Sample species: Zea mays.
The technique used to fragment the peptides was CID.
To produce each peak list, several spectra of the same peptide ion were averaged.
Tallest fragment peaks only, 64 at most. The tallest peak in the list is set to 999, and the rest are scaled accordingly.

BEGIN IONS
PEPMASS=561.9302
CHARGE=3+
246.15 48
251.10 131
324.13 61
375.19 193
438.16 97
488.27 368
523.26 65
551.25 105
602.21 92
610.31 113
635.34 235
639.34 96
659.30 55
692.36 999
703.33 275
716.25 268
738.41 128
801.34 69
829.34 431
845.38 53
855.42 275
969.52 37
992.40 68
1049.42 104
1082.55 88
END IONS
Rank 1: DYDAHNLYGFLEAR (99%)
Mods: none
Molecular formula: C76H106N20O24
Cleavages seen: 10 of 13
Ions assigned:
* 246.15 = y2
* 251.10 = a2
* 324.13 = internal DAH
* 375.19 = y3
* 438.16 = internal DAHN
* 488.27 = y4
* 602.21 = b5
* 610.31 = y10 2+
* 635.34 = y5
* 692.36 = y6
* 703.33 = y12 2+
* 716.25 = b6
* 801.34 = a7
* 829.34 = b7
* 855.42 = y7
* 992.40 = b8
* 1049.42 = b9
* 1082.55 = y9